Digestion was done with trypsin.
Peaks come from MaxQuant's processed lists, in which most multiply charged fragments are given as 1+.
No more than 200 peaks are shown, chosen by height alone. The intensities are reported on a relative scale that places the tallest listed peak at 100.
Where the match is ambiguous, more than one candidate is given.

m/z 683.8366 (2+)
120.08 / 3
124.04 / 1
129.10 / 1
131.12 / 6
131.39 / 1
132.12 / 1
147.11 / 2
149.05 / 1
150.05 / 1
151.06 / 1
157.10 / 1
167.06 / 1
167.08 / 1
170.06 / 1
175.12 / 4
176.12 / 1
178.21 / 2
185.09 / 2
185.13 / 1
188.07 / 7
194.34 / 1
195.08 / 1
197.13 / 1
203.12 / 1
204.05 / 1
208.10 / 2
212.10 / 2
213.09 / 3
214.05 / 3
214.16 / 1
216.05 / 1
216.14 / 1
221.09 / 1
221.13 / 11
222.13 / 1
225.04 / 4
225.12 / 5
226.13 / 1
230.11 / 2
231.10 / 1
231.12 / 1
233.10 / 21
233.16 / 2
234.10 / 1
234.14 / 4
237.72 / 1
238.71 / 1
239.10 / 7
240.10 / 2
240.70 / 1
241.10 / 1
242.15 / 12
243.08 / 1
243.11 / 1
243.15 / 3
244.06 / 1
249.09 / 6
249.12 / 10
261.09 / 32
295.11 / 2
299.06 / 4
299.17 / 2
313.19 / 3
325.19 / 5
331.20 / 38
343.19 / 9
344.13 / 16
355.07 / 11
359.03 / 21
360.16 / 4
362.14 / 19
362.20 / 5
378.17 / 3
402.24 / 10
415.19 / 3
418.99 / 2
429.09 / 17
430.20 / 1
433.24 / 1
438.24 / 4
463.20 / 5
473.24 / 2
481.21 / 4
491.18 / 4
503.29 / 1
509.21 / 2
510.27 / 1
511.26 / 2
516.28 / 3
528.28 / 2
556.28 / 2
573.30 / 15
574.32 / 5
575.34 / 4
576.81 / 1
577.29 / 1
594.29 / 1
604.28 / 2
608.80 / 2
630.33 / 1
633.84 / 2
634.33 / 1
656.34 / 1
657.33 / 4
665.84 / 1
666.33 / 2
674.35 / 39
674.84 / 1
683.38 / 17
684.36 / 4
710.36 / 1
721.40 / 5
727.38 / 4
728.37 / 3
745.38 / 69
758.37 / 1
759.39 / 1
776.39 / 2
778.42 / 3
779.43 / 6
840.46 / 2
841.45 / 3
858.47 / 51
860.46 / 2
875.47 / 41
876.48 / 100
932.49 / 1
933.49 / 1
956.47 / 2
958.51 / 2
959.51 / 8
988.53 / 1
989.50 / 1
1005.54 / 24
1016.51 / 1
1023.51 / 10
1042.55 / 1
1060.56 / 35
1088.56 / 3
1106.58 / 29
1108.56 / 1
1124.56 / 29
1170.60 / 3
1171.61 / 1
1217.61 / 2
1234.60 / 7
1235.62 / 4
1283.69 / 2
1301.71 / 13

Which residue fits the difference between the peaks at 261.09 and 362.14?
Spacing 101.05 -> threonine (T), residue mass 101.05.

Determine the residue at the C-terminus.
K, that is, lysine.

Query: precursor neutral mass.
1365.659 Da, which is the difference m/z − 1.00728 multiplied by 2.

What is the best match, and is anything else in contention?
#1 METFLATGNAPSK (prob. 0.99)

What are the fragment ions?
y1 (147.11) | y2 (234.14) | y3 (331.20) | y4 (402.24) | y5 (516.28) | y6 (573.30) | y7 (674.35) | y8 (745.38) | y9 (858.47) | y10 (1005.54) | y11 (1106.58) | y12 (1235.62) | b2 (261.09) | b3 (362.14) | b4 (509.21) | y1-H2O (129.10) | y2-H2O (216.14) | y3-H2O (313.19) | y7-H2O (656.34) | y8-H2O (727.38) | y9-H2O (840.46) | y9-NH3 (841.45) | y11-H2O (1088.56) | y12-H2O (1217.61) | b2-H2O (243.08) | b3-H2O (344.13) | b5-H2O (604.28) | a2 (233.10) | a4 (481.21) | precursor-H2O++ (674.84) | int PS-CO (157.10) | int PS-H2O (167.08) | int PS (185.09) | int LA (185.13) | int ATG-H2O (212.10) | int ET-H2O (213.09) | int TF-CO (221.13) | int ATG (230.11) | int ET (231.10) | int GNA (243.11) | int TF (249.12) | int LATG (343.19) | int ETF-H2O (360.16) | int ETF (378.17) | int TFLA (433.24) | immonium F (120.08) | int TF-CO isotope (222.13) | a2 isotope (234.10)

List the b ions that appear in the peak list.
b2, b3 and b4.

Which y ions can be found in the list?
y1, y2, y3, y4, y5, y6, y7, y8, y9, y10, y11 and y12.

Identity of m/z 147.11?
m/z: 147.11 | Ion: y1 | Description: the last residue (K), charge 1+

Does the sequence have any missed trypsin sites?
None were missed.